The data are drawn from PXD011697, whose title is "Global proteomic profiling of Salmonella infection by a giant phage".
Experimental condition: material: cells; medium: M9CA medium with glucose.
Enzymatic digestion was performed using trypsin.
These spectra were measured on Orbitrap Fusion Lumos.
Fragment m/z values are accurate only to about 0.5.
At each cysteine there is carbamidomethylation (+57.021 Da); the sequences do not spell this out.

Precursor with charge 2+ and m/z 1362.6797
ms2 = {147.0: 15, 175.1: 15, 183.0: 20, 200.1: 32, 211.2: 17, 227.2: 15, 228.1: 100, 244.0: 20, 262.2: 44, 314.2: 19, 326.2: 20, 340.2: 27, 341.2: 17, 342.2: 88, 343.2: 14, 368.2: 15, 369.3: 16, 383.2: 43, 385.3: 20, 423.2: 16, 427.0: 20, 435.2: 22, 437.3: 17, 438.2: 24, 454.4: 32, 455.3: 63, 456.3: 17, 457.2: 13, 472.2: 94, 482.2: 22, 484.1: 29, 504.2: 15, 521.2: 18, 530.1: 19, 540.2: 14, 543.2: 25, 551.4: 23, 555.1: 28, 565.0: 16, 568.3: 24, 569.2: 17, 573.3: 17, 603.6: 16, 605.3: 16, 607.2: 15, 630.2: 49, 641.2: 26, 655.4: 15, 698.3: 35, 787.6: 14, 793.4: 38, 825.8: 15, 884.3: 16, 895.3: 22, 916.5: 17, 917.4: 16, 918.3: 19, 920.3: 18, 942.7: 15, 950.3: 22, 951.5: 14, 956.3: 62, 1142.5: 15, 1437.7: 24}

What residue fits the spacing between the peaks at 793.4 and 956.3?
A difference of 162.9 is observed; it matches tyrosine (Y), residue mass 163.1.

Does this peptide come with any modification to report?
Yes. Mods: oxidation on M6.

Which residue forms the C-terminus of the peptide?
Lysine, K.

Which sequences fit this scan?
NLNIIM[Oxidation]GDDLATPVDAVYYSAPLDK 99%

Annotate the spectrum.
147.0: y1; 200.1: a2; 211.2: b2-17; 228.1: b2; 262.2: y2; 314.2: a3; 342.2: b3; 437.3: b4-18; 438.2: b4-17; 455.3: b4; 456.3: b4 isotope; 472.2: y4; 543.2: y5; 551.4: b5-17; 568.3: b5; 630.2: y6; 698.3: b6-17; 793.4: y7; 956.3: y8; 1437.7: y13